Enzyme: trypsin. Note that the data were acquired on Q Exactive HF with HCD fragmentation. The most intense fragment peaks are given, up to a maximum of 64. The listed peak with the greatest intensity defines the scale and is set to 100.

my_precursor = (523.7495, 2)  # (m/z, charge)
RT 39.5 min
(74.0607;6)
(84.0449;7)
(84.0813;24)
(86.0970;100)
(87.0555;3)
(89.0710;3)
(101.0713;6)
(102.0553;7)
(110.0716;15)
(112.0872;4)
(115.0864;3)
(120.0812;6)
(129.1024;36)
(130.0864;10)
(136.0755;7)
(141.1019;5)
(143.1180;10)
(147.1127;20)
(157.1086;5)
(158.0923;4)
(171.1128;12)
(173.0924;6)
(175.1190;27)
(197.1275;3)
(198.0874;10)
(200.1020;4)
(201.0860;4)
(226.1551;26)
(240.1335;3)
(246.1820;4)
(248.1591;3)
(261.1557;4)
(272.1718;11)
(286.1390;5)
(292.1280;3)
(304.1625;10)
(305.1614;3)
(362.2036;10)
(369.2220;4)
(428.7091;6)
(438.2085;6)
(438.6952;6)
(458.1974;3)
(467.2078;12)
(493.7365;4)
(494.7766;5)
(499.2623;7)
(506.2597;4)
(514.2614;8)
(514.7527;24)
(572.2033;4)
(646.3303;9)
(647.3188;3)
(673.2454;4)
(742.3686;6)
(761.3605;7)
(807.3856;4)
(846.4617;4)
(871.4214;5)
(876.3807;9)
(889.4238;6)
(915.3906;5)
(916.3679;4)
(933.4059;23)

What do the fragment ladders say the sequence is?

For precursor m/z 523.7495 and charge 2+: neutral mass 1045.484 Da.

y ladder as read from the C-terminus, with water plus a proton (19.018) as the base:
y1 147.1127: +128.0949 = K
y2 261.1557: +114.0430 = N
y3 362.2036: +101.0479 = T
y4 499.2623: +137.0587 = H
y5 646.3303: +147.0680 = F
y6 761.3605: +115.0302 = D
y7 876.3807: +115.0202 = maybe D
y8 933.4059: +57.0252 = G
From the last y ion up to MH+: 113.09 = L/I

The b ladder begins at 1.007 (a proton) and is read from the N-terminus:
b2 171.1128: +170.1055 = a gap, perhaps A + V, or G + L/I
b3 286.1390: +115.0262 = maybe D

These singly charged ions give only part of the sequence: LG[115.0262]DFHTNK. L is written for L/I.

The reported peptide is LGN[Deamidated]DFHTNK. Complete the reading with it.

N[Deamidated] weighs 115.027, for the gap of 115.0262.
The peptide's calculated mass is 1045.483 Da.

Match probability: 0.99
Annotation: 86.0970 -> imm(L/I); 129.1024 -> y1-H2O; 84.0813 -> imm(K-NH3); 933.4059 -> y8; 147.1127 -> y1; 110.0716 -> imm(H); 467.2078 -> y8++; 171.1128 -> b2; 143.1180 -> a2; 130.0864 -> y1-NH3; 362.2036 -> y3; 876.3807 -> y7; 646.3303 -> y5; 761.3605 -> y6; 499.2623 -> y4; 120.0812 -> imm(F); 438.6952 -> y7++; 74.0607 -> imm(T); 915.3906 -> y8-H2O; 286.1390 -> b3; 261.1557 -> y2; 458.1974 -> y8-H2O++; 87.0555 -> imm(N)